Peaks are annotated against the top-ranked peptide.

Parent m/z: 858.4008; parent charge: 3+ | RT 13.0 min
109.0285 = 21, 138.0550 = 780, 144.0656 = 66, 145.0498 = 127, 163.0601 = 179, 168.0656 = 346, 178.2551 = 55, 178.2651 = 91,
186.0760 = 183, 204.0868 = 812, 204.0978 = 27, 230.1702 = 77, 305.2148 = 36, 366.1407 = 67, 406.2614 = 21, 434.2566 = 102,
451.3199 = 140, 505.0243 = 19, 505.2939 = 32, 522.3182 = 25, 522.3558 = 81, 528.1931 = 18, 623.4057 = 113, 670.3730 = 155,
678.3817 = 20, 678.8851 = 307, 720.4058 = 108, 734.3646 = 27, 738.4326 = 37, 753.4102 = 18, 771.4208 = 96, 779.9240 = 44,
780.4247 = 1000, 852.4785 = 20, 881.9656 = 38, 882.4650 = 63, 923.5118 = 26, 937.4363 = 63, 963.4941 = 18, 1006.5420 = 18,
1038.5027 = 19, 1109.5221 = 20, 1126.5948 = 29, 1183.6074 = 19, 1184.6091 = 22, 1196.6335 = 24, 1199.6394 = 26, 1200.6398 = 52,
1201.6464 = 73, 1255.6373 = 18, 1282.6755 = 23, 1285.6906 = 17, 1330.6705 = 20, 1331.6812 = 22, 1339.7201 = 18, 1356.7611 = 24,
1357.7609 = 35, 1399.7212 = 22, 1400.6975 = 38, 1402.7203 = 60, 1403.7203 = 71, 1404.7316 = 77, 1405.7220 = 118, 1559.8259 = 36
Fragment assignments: 138.0550 (HexNAc fragment oxonium) | 144.0656 (HexNAc fragment oxonium) | 168.0656 (HexNAc-2H2O oxonium) | 186.0760 (HexNAc-H2O oxonium) | 204.0868 (HexNAc oxonium) | 305.2148 (cleaved tag) | 366.1407 (HexHexNAc oxonium) | 406.2614 (a1) | 434.2566 (b1) | 451.3199 (y1) | 505.2939 (b2) | 522.3558 (y2) | 528.1931 (Hex2HexNAc oxonium) | 623.4057 (y3) | 678.8851 (Y0^2+) | 734.3646 (b4) | 738.4326 (y4) | 780.4247 (Y1^2+) | 852.4785 (y5) | 881.9656 (Y2^2+) | 882.4650 (Y2^2+ iso1) | 923.5118 (y6) | 1356.7611 (Y0) | 1357.7609 (Y0 iso1)
Match: [TMTpro]-EAN[Glycan:HexNAc2Hex5]DTAK[TMTpro] (confidence 90%)
Modifications: a TMTpro tag on the N-terminus, an N-glycan of composition HexNAc2Hex5 on N3 and a TMTpro tag on K7
Formula: C91[13C]14H175N13[15N]4O55
Calculated monoisotopic mass: 2572.1771 Da
Mass error: +1.4 ppm
Source protein: Laminin subunit alpha-2 (Lama2, Q60675)
Protein positions: 2039-2045
Precursor neutral mass: 2572.181 Da
Residues the ladder does not order: none

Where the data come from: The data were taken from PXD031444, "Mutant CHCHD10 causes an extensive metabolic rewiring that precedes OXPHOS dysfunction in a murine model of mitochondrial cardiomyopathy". In terms of species, the sample is from Mus musculus. Conditions of this sample: material: heart. Protease used: trypsin. Recorded with HCD fragmentation (instrument: Orbitrap Fusion Lumos).